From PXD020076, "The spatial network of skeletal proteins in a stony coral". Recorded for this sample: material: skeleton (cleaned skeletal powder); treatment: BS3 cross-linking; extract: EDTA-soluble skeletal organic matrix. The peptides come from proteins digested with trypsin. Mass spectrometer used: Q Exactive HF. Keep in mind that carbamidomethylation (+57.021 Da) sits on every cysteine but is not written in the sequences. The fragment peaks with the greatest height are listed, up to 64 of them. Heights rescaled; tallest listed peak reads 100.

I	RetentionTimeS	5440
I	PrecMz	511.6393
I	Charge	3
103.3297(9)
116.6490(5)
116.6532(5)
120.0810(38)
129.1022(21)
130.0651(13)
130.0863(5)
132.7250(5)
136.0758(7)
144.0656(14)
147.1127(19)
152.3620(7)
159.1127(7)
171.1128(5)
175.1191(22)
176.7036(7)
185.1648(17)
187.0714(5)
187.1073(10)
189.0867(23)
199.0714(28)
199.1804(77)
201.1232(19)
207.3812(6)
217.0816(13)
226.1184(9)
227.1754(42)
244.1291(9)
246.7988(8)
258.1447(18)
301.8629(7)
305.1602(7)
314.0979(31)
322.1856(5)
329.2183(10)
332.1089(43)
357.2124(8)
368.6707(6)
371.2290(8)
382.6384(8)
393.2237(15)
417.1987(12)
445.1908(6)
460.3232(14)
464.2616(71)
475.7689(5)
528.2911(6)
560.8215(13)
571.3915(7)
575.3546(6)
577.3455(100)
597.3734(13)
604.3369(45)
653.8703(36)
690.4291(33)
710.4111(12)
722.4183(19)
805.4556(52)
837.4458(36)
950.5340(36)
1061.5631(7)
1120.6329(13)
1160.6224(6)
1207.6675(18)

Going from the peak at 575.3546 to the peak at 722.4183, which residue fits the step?
Here the gap is 147.0637, a match for phenylalanine (F) with its residue mass of 147.0684.

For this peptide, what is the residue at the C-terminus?
Lysine, written K.

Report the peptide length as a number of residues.
14 residues long.

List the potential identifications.
ILVSGLLDFDKGKK, probability 0.99

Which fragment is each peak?
y1 = 147.11, y4 = 460.32, y5 = 575.35, y6 = 722.42, y7 = 837.45, y8 = 950.53, y8(2+) = 475.77, y10 = 1120.63, y10(2+) = 560.82, y11 = 1207.67, y11(2+) = 604.34, y12(2+) = 653.87, y13(2+) = 710.41, b2 = 227.18, y1-H2O = 129.10, y1-NH3 = 130.09, a2 = 199.18, int VSG-H2O = 226.12, int VSG = 244.13, int SGL = 258.14, int LVSG = 357.21, int SGLL = 371.23, Imm-F = 120.08

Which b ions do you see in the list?
b2.

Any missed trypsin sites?
The sequence shows 2: after K11 and K13.